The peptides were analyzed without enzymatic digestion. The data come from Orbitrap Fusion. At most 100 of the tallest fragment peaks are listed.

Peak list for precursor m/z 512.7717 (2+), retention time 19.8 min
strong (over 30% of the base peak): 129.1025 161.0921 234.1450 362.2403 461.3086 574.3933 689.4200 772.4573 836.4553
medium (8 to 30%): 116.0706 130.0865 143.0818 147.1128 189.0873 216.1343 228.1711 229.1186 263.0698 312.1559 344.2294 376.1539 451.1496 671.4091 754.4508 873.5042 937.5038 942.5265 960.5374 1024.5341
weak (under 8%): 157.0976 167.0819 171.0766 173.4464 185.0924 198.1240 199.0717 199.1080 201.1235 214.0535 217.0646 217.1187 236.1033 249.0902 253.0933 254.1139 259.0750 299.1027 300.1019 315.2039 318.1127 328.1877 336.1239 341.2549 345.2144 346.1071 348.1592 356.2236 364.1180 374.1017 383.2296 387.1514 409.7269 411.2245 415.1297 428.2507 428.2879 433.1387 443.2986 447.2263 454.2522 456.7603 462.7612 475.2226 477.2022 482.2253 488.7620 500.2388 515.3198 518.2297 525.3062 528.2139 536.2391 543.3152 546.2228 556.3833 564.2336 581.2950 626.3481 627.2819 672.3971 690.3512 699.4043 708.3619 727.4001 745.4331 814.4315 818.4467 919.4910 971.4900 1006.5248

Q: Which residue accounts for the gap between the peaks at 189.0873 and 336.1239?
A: The difference is 147.0366, which corresponds to methionine (M) with oxidation, residue mass 147.0354.

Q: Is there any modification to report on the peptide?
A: Yes. What should be reported: oxidation on M3.

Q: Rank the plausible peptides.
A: STM[Oxidation]DLVKSK
Conf.: 99%

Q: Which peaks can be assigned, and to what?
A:
129.1025 y1-H2O
130.0865 y1-NH3
147.1128 y1
161.0921 a2
171.0766 b2-H2O
189.0873 b2
201.1235 int DL-CO
216.1343 y2-H2O
217.1187 y2-NH3
228.1711 int VK
229.1186 int DL
234.1450 y2
249.0902 int TM[Oxidation]
263.0698 int M[Oxidation]D
315.2039 int VKS
318.1127 b3-H2O
328.1877 int DLV
336.1239 b3
341.2549 int LVK
344.2294 y3-H2O
345.2144 y6²⁺
346.1071 int TM[Oxidation]D-H2O
362.2403 y3
364.1180 int TM[Oxidation]D
376.1539 int M[Oxidation]DL
387.1514 b4-CH4SO
409.7269 y7-H2O²⁺
428.2879 int LVKS
433.1387 b4-H2O
443.2986 y4-H2O
451.1496 b4
461.3086 y4
475.2226 int M[Oxidation]DLV
477.2022 int TM[Oxidation]DL
500.2388 b5-CH4SO
536.2391 a5
546.2228 b5-H2O
556.3833 y5-H2O
564.2336 b5
574.3933 y5
671.4091 y6-H2O
672.3971 y6-NH3
689.4200 y6
727.4001 b7-CH4SO
772.4573 y7-CH4SO
814.4315 b8-CH4SO
818.4467 y7-H2O
836.4553 y7
873.5042 y8-CH4SO
919.4910 y8-H2O
937.5038 y8
1024.5341 parent

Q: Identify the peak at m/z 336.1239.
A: That's b3 at m/z 336.1239, in other words the first 3 residues (STM), charge 1+.

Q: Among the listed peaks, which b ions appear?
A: b2, b3, b4 and b5.

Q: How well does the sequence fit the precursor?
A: m/z (calc) = 512.7708; error = +1.8 ppm.